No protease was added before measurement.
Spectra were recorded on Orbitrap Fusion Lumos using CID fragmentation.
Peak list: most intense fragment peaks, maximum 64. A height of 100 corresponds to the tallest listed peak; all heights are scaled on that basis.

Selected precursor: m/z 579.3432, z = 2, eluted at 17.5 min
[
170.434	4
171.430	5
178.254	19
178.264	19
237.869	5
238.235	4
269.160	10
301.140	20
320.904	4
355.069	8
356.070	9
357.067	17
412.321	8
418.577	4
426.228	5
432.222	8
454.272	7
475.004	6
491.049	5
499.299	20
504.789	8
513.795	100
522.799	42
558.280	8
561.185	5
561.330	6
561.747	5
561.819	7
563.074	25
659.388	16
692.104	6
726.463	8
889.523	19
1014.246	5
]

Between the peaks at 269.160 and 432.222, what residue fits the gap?
The gap equals 163.062 and corresponds to tyrosine (Y), which has a residue mass of 163.063.

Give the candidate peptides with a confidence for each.
1. RVKDKVYHL | very strong

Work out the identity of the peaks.
269.160,y2
432.222,y3
499.299,b4
504.789,b8-H2O++
513.795,b8++
659.388,y5
726.463,b6
889.523,b7